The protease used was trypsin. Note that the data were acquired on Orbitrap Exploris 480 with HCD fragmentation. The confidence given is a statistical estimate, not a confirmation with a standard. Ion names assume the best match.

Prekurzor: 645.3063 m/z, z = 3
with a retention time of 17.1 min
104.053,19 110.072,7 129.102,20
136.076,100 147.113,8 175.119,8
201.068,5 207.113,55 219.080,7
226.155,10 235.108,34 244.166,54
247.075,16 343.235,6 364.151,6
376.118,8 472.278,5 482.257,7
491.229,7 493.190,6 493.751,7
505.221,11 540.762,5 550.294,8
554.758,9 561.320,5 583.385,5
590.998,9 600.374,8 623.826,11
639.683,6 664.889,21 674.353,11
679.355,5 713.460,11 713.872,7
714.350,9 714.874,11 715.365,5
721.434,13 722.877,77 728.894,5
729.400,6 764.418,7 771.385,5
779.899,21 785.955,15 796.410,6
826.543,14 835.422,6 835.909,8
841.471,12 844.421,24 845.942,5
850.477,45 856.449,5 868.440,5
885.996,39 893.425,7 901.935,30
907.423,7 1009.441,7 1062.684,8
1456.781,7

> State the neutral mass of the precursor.
Neutral mass: 1932.897 Da; formula: (m/z − 1.00728) × 3.

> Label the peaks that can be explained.
175.119 [y1+], 493.751 [y8++], 550.294 [y9++], 623.826 [y10++], 674.353 [y11++], 722.877 [y12++], 779.899 [y13++], 844.421 [y14++], 901.935 [y15++], 247.075 [b2+], 376.118 [b3+], 713.872 [y12-H2O++], 771.385 [y13-NH3++], 835.422 [y14-H2O++], 835.909 [y14-NH3++], 893.425 [y15-NH3++], 219.080 [a2+], 104.053 [imm. M], 110.072 [imm. H], 136.076 [imm. Y]

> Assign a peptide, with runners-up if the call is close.
MDENPTFISHNGPYRR
Confidence: very strong
Likely co-fragmented peptide: YAEEIHEHVIIKEVPK, 3+, precursor 645.35. Ions: 147.113 [y1+], 235.108 [b2+], 244.166 [y2+], 343.235 [y3+], 364.151 [b3+], 472.278 [y4+], 600.374 [y5+], 713.460 [y6+], 826.543 [y7+], 1009.441 [b8+]